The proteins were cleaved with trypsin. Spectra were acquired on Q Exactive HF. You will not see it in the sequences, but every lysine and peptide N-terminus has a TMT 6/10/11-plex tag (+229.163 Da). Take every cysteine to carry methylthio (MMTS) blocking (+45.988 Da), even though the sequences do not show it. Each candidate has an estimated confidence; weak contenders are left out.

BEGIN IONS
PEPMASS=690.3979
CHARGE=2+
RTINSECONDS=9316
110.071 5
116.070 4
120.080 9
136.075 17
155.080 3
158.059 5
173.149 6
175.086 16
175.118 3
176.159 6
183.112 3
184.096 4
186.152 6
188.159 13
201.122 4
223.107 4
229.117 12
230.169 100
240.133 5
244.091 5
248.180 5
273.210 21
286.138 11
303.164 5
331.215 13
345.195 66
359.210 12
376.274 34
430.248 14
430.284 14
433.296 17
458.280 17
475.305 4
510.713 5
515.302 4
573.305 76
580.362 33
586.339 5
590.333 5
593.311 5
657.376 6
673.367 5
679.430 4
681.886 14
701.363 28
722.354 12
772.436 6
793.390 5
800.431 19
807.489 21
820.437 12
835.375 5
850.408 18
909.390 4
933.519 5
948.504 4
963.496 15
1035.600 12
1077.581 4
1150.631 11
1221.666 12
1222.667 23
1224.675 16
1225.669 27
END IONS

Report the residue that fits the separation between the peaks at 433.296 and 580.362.
Difference 147.066, in line with phenylalanine (F) (residue mass 147.068).

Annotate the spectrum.
376.274 = y1 +K | 433.296 = y2 +G | 580.362 = y3 +F | 679.430 = y4 +V | 807.489 = y5 +Q | 1035.600 = y7 +ID | 345.195 = b1 +D | 458.280 = b2 +I | 573.305 = b3 +D | 701.363 = b4 +Q | 800.431 = b5 +V | 430.284 = a2 | 673.367 = a4 | 772.436 = a5 | 681.886 = precursor-NH3²⁺ | 201.122 = int. ID-CO | 229.117 = int. ID | 244.091 = int. DQ | 120.080 = imm(F) | 230.169 = whole tag

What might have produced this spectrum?
DIDQVFGK
Chance of being right: 0.99

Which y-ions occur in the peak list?
y1, y2, y3, y4, y5 and y7.

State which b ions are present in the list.
b1, b2, b3, b4 and b5.

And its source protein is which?
DNA-binding protein SMUBP-2 (Ighmbp2, P40694, Mus musculus), residues 298 to 305; it is shared, with other genes numbering 1.

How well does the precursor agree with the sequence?
Since the calculated m/z is 690.4004, the error works out to -3.6 ppm.